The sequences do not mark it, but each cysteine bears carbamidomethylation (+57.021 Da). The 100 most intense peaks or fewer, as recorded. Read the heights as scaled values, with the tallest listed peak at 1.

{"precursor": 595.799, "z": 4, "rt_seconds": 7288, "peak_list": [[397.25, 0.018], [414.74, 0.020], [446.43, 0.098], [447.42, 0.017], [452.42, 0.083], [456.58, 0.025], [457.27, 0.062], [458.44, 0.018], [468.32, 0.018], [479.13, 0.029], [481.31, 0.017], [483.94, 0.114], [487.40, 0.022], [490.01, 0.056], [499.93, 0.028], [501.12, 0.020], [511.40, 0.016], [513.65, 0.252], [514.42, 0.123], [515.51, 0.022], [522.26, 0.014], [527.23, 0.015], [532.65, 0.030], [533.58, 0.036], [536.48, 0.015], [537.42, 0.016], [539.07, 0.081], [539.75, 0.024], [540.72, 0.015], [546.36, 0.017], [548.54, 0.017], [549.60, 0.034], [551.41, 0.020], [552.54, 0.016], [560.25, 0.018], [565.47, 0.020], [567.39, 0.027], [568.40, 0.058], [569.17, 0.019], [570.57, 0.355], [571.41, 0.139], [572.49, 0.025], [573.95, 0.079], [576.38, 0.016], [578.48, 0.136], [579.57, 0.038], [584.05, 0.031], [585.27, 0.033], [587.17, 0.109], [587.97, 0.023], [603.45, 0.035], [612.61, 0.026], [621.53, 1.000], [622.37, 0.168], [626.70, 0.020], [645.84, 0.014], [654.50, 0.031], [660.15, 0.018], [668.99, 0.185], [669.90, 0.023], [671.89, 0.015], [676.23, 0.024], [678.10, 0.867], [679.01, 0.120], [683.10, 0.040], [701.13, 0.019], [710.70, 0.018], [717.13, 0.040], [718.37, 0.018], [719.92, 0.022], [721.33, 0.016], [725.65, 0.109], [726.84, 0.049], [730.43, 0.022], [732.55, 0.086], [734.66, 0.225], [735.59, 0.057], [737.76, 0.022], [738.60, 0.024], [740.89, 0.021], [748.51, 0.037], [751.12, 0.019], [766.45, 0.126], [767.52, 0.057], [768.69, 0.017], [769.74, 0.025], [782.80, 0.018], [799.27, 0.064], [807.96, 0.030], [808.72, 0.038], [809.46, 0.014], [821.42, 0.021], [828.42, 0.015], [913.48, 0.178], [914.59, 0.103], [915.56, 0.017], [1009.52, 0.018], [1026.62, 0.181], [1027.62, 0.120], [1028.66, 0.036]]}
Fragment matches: 621.53 [y10^2], 678.10 [y11^2], 452.42 [y11^3], 734.66 [y12^2], 807.96 [y13^2], 539.07 [y13^3], 603.45 [b6], 766.45 [b7], 913.48 [b8], 1026.62 [b9], 570.57 [b10^2], 578.48 [y4-18], 668.99 [y11-18^2], 725.65 [y12-18^2], 579.57 [y4-18 13C], 767.52 [b7 13C], 914.59 [b8 13C], 1027.62 [b9 13C]
Ranked matches:
* APFSSIYFLLTDDNISHFHR (confidence 0.99)
Theoretical neutral mass: 2379.1648 Da | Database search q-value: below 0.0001 | Protein: DUF985 domain-containing protein (NWMN_0639, A0A0H3KBE4) | Location: 36-55 | Species: Staphylococcus aureus | Observed mass: 2379.167 Da

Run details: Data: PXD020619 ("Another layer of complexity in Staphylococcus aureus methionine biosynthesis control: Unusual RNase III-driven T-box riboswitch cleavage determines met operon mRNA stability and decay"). The origin of the sample is Staphylococcus aureus subsp. aureus str. Newman. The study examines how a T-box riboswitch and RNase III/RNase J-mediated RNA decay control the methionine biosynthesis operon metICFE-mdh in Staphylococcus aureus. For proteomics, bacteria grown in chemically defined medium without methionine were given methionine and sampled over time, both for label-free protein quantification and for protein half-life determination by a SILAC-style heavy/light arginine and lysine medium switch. Experimental condition: strain: Newman; material: cells; medium: chemically defined medium without methionine; treatment: methionine addition after methionine deprivation; dose: 10 mM methionine; time: 60 min after methionine addition; method: Orbitrap Elite, label-free. Proteins were digested with trypsin. The fragmentation method was CID. Fragment tolerance: 0.5 m/z.